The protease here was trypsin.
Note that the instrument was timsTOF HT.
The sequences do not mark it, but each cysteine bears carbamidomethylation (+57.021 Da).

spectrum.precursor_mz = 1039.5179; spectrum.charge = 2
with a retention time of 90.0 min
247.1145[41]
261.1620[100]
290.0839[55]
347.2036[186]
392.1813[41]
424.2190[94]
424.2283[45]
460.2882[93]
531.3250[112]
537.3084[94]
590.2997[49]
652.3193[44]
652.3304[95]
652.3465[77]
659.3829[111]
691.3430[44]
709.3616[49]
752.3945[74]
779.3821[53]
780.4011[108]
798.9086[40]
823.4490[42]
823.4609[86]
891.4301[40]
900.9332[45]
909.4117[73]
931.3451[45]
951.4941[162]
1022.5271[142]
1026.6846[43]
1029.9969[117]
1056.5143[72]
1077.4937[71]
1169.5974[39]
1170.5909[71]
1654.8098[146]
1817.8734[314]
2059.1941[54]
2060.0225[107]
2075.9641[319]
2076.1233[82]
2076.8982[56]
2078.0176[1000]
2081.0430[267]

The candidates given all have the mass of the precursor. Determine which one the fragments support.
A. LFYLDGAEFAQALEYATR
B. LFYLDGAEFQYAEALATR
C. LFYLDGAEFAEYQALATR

Result: C, LFYLDGAEFAEYQALATR. b and y ions matched in the spectrum: 14 for A, 14 for B and 16 for C.

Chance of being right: 0.99
Assignments: 261.16 [b2] | 347.20 [y3] | 392.18 [internal-YLD] | 424.22 [b3] | 460.29 [y4] | 531.33 [y5] | 537.31 [b4] | 652.33 [b5] | 659.38 [y6] | 691.34 [b6-H2O] | 709.36 [b6] | 752.39 [a7] | 780.40 [b7] | 891.43 [b8-H2O] | 900.93 [y16-NH3(2+)] | 951.49 [y8] | 1022.53 [y9] | 1056.51 [b9] | 1169.60 [y10] | 1654.81 [y15] | 1817.87 [y16] | 2078.02 [precursor]